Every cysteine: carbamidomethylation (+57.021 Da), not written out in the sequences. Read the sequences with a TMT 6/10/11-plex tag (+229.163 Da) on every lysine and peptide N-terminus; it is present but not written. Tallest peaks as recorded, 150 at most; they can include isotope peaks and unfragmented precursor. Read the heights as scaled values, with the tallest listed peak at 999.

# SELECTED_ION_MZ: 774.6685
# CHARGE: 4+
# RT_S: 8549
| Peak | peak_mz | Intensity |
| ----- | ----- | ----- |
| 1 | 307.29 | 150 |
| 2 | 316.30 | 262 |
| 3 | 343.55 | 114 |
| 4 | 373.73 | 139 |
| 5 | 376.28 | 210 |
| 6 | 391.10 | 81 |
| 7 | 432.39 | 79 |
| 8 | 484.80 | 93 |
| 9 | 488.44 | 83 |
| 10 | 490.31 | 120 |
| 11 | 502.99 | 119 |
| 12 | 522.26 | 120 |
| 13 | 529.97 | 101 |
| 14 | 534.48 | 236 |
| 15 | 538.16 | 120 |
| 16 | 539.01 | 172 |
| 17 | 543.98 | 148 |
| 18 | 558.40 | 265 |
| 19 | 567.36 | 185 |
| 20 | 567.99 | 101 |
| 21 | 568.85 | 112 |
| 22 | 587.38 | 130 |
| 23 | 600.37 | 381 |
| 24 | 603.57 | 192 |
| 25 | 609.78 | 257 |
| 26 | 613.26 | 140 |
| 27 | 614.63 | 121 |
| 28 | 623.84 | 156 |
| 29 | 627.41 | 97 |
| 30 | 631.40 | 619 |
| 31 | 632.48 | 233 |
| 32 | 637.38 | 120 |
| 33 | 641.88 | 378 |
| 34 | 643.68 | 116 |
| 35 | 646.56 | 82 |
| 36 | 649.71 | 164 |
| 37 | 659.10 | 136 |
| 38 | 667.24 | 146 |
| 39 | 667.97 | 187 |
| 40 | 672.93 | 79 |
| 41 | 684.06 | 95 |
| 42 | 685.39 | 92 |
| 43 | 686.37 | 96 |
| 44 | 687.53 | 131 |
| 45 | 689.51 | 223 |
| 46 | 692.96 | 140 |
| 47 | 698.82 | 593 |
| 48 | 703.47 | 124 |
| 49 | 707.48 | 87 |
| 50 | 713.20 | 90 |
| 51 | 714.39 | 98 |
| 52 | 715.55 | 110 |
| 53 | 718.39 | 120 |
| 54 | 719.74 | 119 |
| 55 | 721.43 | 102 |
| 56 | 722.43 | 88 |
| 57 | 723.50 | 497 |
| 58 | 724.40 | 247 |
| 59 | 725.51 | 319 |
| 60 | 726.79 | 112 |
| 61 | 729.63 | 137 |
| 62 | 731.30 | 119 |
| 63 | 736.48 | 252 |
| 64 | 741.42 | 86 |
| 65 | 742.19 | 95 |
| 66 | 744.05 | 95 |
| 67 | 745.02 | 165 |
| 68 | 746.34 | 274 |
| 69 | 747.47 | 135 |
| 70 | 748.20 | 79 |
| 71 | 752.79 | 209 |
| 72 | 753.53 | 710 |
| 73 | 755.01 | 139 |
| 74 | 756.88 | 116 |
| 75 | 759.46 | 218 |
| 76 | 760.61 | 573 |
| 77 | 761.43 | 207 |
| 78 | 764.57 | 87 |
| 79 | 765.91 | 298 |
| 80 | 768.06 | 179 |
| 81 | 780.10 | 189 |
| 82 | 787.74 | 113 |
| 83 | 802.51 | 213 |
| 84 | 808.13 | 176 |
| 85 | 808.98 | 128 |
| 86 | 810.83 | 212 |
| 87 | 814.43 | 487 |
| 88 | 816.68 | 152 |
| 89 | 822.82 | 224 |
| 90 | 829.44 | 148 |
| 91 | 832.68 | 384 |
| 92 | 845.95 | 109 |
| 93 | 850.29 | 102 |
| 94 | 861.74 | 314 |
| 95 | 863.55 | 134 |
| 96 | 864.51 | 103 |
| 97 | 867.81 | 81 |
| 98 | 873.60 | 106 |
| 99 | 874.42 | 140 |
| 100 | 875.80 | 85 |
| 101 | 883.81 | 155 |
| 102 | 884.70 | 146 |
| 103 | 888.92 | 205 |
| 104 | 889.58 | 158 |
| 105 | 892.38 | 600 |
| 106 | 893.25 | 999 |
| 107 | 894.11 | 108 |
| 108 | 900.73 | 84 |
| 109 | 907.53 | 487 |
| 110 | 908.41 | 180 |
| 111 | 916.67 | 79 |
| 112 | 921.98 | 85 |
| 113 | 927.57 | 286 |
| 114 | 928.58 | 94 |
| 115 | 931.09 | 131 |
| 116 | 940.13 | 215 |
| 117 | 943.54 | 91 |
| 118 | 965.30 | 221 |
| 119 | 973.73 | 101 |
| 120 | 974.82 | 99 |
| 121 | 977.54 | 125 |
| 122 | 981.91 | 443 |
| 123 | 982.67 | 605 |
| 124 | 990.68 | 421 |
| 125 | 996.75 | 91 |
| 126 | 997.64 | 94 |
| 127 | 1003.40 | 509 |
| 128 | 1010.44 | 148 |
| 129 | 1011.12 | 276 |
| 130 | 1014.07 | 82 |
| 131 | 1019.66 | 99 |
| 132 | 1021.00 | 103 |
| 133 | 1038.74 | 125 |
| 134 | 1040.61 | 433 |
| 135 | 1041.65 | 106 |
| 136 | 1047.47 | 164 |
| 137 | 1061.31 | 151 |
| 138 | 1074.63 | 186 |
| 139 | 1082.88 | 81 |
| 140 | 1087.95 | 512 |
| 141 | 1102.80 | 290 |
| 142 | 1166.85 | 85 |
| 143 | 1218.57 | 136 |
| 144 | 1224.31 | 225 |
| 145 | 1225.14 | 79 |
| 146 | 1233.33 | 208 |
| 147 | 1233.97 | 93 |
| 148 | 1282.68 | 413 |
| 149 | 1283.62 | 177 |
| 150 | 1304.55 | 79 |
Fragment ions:
376.28	y1 +K
534.48	y3 +GT
631.40	y4 +P
746.34	y5 +D
874.42	y6 +Q
940.13	y15++
996.75	y16++ +I
627.41	b4
714.39	b5 +S
1003.40	b8 +SDS
723.50	b12++
780.10	b13++ +L
861.74	b14++ +Y
981.91	b16++ +QL
1061.31	b18++ +GT
1233.33	b21++ +TQD
1304.55	a11
632.48	y4 isotope
747.47	y5 isotope
Peptide matches:
* LNGLSSDSTIDILYQLGTTQDPGTK: 0.99
Modified residues: only the fixed ones
Theoretical neutral mass: 3094.6440 Da
Precursor error: +0.3 ppm
Explained intensity: 16%
Species: Homo sapiens
Measured neutral mass: 3094.645 Da
Stretches of unproven order: L1-L4, S6-S8, D11-I12, Q15-L16, G17-T18, G23-T24

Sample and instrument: Material from Homo sapiens was analysed. Sample details: fraction: 18. The proteins had been digested by trypsin. These are CID spectra acquired on Orbitrap Fusion Lumos. Fragment m/z values are accurate only to about 0.5.